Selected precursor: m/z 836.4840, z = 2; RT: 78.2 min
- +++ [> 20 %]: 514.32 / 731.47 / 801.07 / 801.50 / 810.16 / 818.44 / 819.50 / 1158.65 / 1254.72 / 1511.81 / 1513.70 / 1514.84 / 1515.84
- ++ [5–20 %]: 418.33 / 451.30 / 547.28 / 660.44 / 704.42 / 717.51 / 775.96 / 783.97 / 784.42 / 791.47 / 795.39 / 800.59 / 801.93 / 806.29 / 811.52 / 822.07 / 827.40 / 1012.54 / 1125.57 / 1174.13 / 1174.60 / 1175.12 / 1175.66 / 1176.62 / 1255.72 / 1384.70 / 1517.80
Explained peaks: [(418.33, "b1"), (514.32, "y4"), (547.28, "b2"), (660.44, "b3"), (731.47, "b4"), (827.40, "parent-H2O++"), (1012.54, "y9"), (1125.57, "y10"), (1158.65, "b8"), (1254.72, "y11"), (1384.70, "b10")]
Hits:
1. [+304.2071]-LELAVQAEPELR, probability 0.99
Error: +0.4 ppm | Intensity explained: 27% | Bonds covered: 6 of 11 | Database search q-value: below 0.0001 | Protein match: BldA-regulated nucleotide binding protein (KY5_6094, A0A291QHN2) | Protein's organism: Streptomyces formicae | Precursor neutral mass: 1670.953 Da

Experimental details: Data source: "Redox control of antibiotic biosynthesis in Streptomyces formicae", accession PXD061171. Organism of origin: Streptomyces formicae. The sample: material: whole-cell biomass; medium: SFM agar; time: 5 days growth. Cleaved with trypsin. These are CID spectra acquired on Orbitrap Eclipse. Fragment masses are of low resolution, good to about 0.5 m/z.